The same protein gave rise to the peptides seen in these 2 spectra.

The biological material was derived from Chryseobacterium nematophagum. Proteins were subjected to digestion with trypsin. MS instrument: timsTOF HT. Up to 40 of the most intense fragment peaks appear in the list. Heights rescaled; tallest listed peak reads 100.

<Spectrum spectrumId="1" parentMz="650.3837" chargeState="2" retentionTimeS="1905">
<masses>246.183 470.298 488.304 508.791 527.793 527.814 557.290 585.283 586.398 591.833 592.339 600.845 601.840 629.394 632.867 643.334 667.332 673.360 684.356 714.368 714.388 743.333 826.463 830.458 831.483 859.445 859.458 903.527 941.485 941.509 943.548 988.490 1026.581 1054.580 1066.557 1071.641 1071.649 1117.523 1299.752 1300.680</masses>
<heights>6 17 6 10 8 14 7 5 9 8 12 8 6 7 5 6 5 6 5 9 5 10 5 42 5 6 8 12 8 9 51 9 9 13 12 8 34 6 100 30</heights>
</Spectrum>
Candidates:
* VEKIEDNLLVK | 0.99
Fragment matches: 246.183 y2, 586.398 y5, 830.458 y7, 943.548 y8, 1071.641 y9, 600.845 y10^2, 470.298 b4, 714.368 b6, 1054.580 b9, 527.793 b9^2, 527.814 y9-17^2, 592.339 y10-17^2, 1026.581 a9, 1299.752 prec

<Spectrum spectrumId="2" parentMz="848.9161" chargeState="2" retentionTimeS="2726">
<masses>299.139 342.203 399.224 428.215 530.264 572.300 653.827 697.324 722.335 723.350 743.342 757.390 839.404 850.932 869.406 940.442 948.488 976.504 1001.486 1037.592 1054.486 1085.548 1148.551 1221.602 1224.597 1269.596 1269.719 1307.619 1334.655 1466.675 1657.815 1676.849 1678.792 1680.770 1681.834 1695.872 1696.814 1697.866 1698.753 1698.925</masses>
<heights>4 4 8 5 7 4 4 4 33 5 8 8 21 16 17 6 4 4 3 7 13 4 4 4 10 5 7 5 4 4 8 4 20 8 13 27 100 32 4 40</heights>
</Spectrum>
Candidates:
* LVEMGINAFPADEYK | 0.99
Fragment matches: 722.335 y6, 869.406 y7, 940.442 y8, 1054.486 y9, 1224.597 y11, 342.203 b3, 530.264 b5, 757.390 b7, 1466.675 y13-18

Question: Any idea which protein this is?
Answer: Lysine--tRNA ligase (lysS, A0A3M7L707).

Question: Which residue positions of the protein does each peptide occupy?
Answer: LVEMGINAFPADEYK (17-31), VEKIEDNLLVK (554-564).

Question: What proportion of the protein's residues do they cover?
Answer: 5% of the sequence (26 out of 566 residues).